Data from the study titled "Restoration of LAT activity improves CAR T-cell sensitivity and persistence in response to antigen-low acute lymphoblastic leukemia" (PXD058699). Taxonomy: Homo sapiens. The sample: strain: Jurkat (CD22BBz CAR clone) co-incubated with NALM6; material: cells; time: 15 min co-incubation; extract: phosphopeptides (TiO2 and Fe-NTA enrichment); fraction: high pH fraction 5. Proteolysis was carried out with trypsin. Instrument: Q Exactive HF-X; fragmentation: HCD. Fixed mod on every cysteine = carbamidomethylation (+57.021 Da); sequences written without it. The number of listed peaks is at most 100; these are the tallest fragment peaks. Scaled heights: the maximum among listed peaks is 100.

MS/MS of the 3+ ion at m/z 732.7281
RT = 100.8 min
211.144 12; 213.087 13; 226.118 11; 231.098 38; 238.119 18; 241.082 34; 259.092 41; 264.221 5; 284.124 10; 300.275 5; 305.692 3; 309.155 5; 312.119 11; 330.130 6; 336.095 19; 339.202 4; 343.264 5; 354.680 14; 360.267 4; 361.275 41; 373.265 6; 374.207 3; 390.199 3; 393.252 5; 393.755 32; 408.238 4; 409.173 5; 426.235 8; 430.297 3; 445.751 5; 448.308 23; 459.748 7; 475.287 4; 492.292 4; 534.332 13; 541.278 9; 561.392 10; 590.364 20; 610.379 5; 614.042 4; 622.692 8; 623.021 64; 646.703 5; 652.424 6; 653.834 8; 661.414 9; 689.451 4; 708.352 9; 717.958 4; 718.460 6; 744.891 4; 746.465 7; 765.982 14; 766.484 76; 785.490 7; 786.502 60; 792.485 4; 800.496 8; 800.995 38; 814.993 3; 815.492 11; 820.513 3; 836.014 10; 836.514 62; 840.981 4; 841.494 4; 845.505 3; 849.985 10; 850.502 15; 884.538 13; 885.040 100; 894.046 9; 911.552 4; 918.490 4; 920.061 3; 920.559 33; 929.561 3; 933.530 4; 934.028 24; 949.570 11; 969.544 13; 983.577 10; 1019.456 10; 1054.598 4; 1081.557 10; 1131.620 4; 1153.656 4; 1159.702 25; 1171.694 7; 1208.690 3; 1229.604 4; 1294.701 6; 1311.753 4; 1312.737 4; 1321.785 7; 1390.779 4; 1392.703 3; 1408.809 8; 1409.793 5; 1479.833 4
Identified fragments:
ion	m/z
y2 +LK[Label:2H(4)]	264.22
y3 +P	361.28
y4 +S	448.31
y5 +I	561.39
y6 +Q	689.45
y7 +P	786.50
y7^2	393.76
y8 +Y	949.57
y8^2	475.29
y10 +PL	1159.70
y11^2 +R[Label:13C(6)]	661.41
y12^2 +L	717.96
y13^2 +P	766.48
y14^2 +S[Phospho]	849.99
y16^2 +PA	934.03
y16^3	623.02
y17^2 +A	969.54
y17^3	646.70
b2 +EE	259.09
b3 +A	330.13
y3-18	343.26
y4-18	430.30
y14-98^2	801.00
y14-18^2	840.98
y15-98^2	836.51
y16-98^2	885.04
y17-98^2	920.56
b2-18	241.08
b3-18	312.12
b4-18	409.17
b9-18	1019.46
b11-18	1229.60
a2	231.10
int. PL	211.14
int. PQ	226.12
int. PAS[Phospho]	336.10
int. PQI	339.20
int. PLR[Label:13C(6)]	373.27
int. PLY	374.21
int. PQIS	426.24
int. PAS[Phospho]PLR[Label:13C(6)]	708.35
int. PLR[Label:13C(6)]PLY	746.47
y12^2 iso1	718.46
Sequences that fit: {"EEAPAS[Phospho]PLR[Label:13C(6)]PLYPQISPLK[Label:2H(4)]": "very high, 99%"}
Modified residues: phosphorylation on S6, a heavy SILAC label on R9 and a SILAC label on K19; Elemental formula: C91[13C]6H153[2H]4N24O31P; Error: -0.5 ppm; Backbone bonds with an ion: 14 of 18; Observed mass: 2195.162 Da